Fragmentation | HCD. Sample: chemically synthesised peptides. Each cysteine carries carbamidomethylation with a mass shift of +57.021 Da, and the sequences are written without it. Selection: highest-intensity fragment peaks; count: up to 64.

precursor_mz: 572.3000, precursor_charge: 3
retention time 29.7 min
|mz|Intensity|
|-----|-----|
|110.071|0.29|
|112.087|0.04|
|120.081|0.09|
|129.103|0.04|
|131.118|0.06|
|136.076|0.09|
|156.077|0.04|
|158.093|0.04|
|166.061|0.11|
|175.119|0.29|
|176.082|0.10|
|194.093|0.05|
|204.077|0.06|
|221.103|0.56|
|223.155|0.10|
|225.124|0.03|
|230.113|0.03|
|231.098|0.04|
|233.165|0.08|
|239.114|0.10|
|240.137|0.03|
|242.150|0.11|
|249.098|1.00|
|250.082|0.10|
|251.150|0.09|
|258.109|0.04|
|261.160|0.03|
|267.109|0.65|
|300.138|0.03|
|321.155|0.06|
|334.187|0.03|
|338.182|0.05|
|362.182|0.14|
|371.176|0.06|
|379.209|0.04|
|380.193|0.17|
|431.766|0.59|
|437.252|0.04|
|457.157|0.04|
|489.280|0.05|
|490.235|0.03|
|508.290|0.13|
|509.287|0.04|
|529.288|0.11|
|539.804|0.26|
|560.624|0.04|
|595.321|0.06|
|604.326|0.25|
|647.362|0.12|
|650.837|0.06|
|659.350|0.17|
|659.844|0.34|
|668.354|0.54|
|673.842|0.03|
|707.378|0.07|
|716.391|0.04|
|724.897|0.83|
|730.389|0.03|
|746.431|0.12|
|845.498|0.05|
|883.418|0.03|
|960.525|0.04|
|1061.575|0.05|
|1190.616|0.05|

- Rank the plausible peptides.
  EHLQETDVVRAVYR
Match probability: 0.99

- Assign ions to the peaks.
  110.071  Imm-H
112.087  Imm-R-NH3
136.076  Imm-Y
158.093  y1-NH3
175.119  y1
223.155  int. HL-CO
230.113  int. QE-CO
231.098  int. ET
239.114  a2
242.150  int. LQ
249.098  b2-H2O
251.150  int. HL
258.109  int. QE
267.109  b2
321.155  y2-NH3
338.182  y2
362.182  b3-H2O
379.209  int. HLQ
380.193  b3
431.766  y7++
437.252  y3
489.280  y8++
508.290  y4
529.288  y13+++
539.804  y9++
595.321  y10-H2O++
604.326  y10++
647.362  y5-NH3
659.350  y11-H2O++
659.844  y11-NH3++
668.354  y11++
724.897  y12++
746.431  y6-NH3
845.498  y7-NH3
960.525  y8-NH3
1061.575  y9-NH3
1190.616  y10-NH3